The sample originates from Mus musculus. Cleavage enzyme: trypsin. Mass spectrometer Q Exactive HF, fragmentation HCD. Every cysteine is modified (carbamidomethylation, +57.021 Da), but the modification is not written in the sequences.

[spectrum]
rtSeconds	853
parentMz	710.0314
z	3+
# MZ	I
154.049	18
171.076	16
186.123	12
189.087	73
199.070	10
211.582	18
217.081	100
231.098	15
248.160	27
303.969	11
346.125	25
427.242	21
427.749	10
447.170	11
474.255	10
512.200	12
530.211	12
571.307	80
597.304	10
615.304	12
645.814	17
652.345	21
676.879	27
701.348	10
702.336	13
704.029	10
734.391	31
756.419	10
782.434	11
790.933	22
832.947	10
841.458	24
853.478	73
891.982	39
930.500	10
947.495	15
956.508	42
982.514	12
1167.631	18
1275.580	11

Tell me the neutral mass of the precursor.
Using (m/z − 1.00728) × 3, the mass is 2127.072 Da.

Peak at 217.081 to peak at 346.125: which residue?
The residue mass of glutamate (E) is 129.043, which matches the gap of 129.044.

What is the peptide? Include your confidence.
SEETTIDGKGKEPGKPPETK
Probability correct: 99%

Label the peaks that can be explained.
* 186.12 = internal GK
* 189.09 = a2
* 199.07 = b2-H2O
* 217.08 = b2
* 231.10 = internal ET
* 248.16 = y2
* 346.13 = b3
* 427.24 = y8(2+)
* 447.17 = b4
* 474.26 = y4
* 530.21 = b5-H2O
* 571.31 = y5
* 676.88 = y13(2+)
* 704.03 = p-H2O(3+)
* 734.39 = y14(2+)
* 756.42 = y7
* 790.93 = y15(2+)
* 832.95 = y16-NH3(2+)
* 841.46 = y16(2+)
* 853.48 = y8
* 891.98 = y17(2+)
* 947.50 = y18-H2O(2+)
* 956.51 = y18(2+)
* 982.51 = y9
* 1167.63 = y11

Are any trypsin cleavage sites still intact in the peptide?
Yes, 2: after K9 and K11.

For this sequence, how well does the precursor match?
Calc. m/z 710.0305, error +1.3 ppm.

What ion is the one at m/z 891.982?
That peak, m/z 891.982, is y17(2+): the last 17 residues (TTIDGKGKEPGKPPETK), charge 2+.